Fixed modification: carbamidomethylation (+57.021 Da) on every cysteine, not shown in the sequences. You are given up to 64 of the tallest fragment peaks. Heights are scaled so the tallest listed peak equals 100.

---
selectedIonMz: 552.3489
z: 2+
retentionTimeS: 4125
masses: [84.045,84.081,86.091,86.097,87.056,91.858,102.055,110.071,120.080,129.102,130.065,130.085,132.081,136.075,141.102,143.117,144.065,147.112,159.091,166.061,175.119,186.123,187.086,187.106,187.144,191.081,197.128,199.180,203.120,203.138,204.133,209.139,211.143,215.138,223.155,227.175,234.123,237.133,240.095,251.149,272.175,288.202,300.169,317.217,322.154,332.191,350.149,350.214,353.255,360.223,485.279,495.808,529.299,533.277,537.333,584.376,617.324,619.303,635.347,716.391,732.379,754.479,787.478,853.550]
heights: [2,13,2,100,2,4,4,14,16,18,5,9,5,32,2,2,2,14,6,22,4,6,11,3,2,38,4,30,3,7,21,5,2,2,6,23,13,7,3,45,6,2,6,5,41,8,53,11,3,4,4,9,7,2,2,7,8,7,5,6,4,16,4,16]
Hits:
1. IHVGIGPLIGK (99%)
Monoisotopic mass: 1102.6863 Da
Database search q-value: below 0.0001
Taxon: Saccharomyces cerevisiae
Stretches of unproven order: G4-I5, G6-L8
Peaks accounted for:
- y1, 147.112
- y2, 204.133
- y3, 317.217
- y6, 584.376
- y8, 754.479
- y9, 853.550
- y10++, 495.808
- b2, 251.149
- b3, 350.214
- b8, 787.478
- y1-H2O, 129.102
- y1-NH3, 130.085
- y2-H2O, 186.123
- y2-NH3, 187.106
- a2, 223.155
- immonium K-NH3, 84.081
- immonium L/I, 86.097
- immonium H, 110.071

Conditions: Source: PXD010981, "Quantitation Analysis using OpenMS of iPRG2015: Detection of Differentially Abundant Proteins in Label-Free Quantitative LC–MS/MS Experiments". This sample is of Saccharomyces cerevisiae origin. Conditions of this sample: strain: S288c (ATCC 204508); material: tryptic digest of whole cells with spiked-in protein digests; spike-in mixture: sample 1. Protease for the digest: trypsin. The mass spectrometer used was Q Exactive, with HCD as the fragmentation method.